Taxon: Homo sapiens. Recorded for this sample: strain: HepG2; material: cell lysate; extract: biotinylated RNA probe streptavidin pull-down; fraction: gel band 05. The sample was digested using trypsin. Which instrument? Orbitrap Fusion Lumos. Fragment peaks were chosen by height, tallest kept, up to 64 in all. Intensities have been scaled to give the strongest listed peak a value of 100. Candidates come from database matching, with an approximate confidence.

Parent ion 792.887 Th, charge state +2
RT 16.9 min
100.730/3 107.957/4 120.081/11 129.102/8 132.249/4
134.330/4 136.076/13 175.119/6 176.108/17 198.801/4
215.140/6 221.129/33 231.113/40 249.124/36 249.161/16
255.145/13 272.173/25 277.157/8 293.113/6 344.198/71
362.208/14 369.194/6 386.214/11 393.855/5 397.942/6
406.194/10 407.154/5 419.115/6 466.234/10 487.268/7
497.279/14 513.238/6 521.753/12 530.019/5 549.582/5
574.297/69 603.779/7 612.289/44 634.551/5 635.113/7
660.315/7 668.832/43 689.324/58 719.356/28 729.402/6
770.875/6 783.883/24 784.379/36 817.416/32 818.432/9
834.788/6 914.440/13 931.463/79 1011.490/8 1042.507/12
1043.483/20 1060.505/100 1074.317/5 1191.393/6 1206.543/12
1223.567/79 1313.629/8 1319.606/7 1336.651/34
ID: FTLYENKDSTNPR
Probability correct: 0.99
Bonds covered: 12 of 12
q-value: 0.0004
From protein: DNA-directed RNA polymerase I subunit RPA49 (POLR1E, Q9GZS1)
Residues: 41-53
Protein's organism: Homo sapiens
Observed mass: 1583.759 Da
Order taken from the database: none
Annotation:
mz,ion
175.119,y1 +R
272.173,y2 +P
386.214,y3 +N
487.268,y4 +T
574.297,y5 +S
689.324,y6 +D
817.416,y7 +K
931.463,y8 +N
466.234,y8++
1060.505,y9 +E
1223.567,y10 +Y
612.289,y10++
1336.651,y11 +L
668.832,y11++
719.356,y12++ +T
249.124,b2 +FT
362.208,b3 +L
1011.490,b8
255.145,y2-NH3
369.194,y3-NH3
914.440,y8-NH3
1043.483,y9-NH3
521.753,y9-H2O++
1206.543,y10-NH3
603.779,y10-NH3++
660.315,y11-NH3++
231.113,b2-H2O
344.198,b3-H2O
221.129,a2
783.883,prec-H2O++
784.379,prec-NH3++
215.140,int. TL
249.161,int. LY-CO
277.157,int. LY
293.113,int. YE
407.154,int. YEN
120.081,imm. F
136.076,imm. Y